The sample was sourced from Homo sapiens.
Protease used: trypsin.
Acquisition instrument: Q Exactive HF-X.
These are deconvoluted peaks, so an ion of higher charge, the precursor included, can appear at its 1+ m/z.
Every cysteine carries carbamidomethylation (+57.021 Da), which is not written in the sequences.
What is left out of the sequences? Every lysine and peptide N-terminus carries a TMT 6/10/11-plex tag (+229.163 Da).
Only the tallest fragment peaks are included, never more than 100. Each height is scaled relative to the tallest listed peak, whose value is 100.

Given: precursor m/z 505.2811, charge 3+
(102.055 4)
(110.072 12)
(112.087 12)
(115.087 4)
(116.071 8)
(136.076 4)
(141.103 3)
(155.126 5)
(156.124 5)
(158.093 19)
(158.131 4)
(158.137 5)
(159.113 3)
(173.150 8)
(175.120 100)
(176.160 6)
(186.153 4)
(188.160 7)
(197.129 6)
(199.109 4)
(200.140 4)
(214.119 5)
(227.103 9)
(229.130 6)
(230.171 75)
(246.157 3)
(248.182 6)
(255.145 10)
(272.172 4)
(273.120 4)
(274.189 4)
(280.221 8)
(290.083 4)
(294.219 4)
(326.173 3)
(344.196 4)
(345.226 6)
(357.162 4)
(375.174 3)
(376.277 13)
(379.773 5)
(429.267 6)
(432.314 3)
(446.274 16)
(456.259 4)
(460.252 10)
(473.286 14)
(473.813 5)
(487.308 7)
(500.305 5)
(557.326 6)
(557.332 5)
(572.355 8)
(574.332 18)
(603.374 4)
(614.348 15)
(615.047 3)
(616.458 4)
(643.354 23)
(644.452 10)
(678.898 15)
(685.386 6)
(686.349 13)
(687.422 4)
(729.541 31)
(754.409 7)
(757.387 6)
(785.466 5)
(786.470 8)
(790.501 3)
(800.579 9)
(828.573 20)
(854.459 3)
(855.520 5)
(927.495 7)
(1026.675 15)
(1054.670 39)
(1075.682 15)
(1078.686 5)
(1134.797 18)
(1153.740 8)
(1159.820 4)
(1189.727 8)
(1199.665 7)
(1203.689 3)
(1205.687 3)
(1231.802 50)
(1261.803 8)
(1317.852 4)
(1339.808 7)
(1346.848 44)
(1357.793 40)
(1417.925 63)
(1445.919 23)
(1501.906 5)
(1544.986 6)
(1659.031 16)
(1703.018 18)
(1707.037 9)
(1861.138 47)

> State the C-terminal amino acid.
The residue is arginine (R).

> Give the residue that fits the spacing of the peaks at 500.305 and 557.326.
The residue matching the gap of 57.021 is glycine (G), residue mass 57.021.

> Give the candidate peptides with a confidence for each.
{"AGAAGGASVGGSGLPR": 0.99}

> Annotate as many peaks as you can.
112.087 (imm(R-NH3)), 158.093 (y1-NH3+), 175.120 (y1+), 230.171 (tag ion), 255.145 (y2-NH3+), 272.172 (y2+), 429.267 (b3+), 500.305 (b4+), 557.326 (b5+), 614.348 (b6+), 643.354 (y7+), 685.386 (b7+), 754.409 (b8-H2O+)